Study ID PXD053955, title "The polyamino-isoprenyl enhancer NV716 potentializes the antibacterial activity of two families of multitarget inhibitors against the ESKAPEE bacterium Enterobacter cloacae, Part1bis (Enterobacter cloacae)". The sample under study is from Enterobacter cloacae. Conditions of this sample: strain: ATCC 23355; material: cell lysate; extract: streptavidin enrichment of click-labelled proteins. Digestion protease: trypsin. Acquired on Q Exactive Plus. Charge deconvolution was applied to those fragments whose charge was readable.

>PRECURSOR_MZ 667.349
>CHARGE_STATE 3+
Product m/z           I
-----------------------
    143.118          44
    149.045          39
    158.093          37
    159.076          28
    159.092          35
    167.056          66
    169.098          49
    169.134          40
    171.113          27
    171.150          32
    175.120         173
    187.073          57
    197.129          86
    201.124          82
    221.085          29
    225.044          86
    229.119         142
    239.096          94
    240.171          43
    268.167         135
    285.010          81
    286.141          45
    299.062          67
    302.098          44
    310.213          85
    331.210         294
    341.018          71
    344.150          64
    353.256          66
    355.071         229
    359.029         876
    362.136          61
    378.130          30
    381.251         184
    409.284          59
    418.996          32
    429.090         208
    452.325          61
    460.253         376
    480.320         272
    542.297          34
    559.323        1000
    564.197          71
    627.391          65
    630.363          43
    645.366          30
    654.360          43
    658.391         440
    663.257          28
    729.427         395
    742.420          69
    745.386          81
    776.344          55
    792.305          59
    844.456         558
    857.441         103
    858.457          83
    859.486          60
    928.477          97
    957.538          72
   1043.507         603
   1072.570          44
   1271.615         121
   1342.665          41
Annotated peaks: 175.120 [y1 +R] | 331.210 [y3 +GV] | 460.253 [y4 +E] | 559.323 [y5 +V] | 658.391 [y6 +V] | 729.427 [y7 +A] | 844.456 [y8 +D] | 957.538 [y9 +L] | 1072.570 [y10 +D] | 169.098 [b2 +AP] | 268.167 [b3 +V] | 381.251 [b4 +I] | 480.320 [b5 +V] | 627.391 [b6 +F] | 742.420 [b7 +D] | 857.441 [b8 +D] | 928.477 [b9 +A] | 1043.507 [b10 +D] | 1271.615 [b12 +LD] | 1342.665 [b13 +A] | 158.093 [y1-NH3] | 542.297 [y5-NH3] | 240.171 [a3] | 353.256 [a4] | 452.325 [a5] | 143.118 [int. AV-CO] | 159.076 [int. DA-CO] | 169.134 [int. PV-CO] | 171.113 [int. AV] | 187.073 [int. DA] | 197.129 [int. PV] | 201.124 [int. DL-CO] | 229.119 [int. DL] | 286.141 [int. DAV] | 302.098 [int. DDA] | 310.213 [int. PVI] | 378.130 [int. FDD] | 409.284 [int. PVIV]
Assignment: APVIVFDDADLDAVVEGVR
Assignment confidence: confident, 99%
Next best: nothing close
PTMs: none
Calculated mass: 1999.0262 Da
Bonds covered: 16 of 18
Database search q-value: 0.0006
Residues whose order the peaks leave open: A1-P2, G17-V18